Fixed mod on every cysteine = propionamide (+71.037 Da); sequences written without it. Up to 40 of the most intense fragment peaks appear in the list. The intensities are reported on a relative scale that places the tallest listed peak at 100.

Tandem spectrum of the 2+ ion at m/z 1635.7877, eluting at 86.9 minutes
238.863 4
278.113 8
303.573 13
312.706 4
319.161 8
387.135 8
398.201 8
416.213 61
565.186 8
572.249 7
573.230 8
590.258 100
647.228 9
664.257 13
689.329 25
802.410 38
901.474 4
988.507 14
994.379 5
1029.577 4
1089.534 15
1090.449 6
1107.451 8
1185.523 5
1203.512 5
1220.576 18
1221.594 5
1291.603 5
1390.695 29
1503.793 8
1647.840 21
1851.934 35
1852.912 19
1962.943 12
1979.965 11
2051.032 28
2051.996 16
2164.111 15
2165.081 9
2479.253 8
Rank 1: NYDGDVQSDILAQGFGSLGLMTSVLVCPDGK
Confidence: secure, 99%
Close rivals: n/a
Mods: only the fixed ones; Theoretical neutral mass: 3269.5584 Da; Explained intensity: 80%; Bond coverage: 19 of 30; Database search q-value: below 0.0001; Organism: Bos taurus; Observed mass: 3269.561 Da; Order not fixed by the main ion series: N1-Y2, D3-D5, S8-D9, G14-F15, G16-S17, G19-T22, D29-K31
Matched peaks: 319.161 (y3), 416.213 (y4), 590.258 (y5), 689.329 (y6), 802.410 (y7), 901.474 (y8), 988.507 (y9), 1390.695 (y13), 1503.793 (y14), 1647.840 (y16), 1851.934 (y18), 1979.965 (y19), 2051.032 (y20), 2164.111 (y21), 2479.253 (y24), 278.113 (b2), 565.186 (b5), 664.257 (b6), 994.379 (b9), 1107.451 (b10), 398.201 (y4-H2O), 572.249 (y5-H2O), 573.230 (y5-NH3), 1962.943 (y19-NH3), 647.228 (b6-NH3), 1203.512 (b11-NH3), 387.135 (internal-CPD)

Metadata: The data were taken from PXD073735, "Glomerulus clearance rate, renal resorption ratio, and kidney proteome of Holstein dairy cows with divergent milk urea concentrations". The sample was taken from Bos taurus. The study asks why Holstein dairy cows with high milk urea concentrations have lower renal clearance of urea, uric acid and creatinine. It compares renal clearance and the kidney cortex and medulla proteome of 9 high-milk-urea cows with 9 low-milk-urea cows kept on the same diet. Sample details: strain: German Holstein; material: kidney cortex and medulla; medium: total mixed ration, 15% crude protein. Digestion: trypsin. What were the spectra measured on? Q Exactive HF.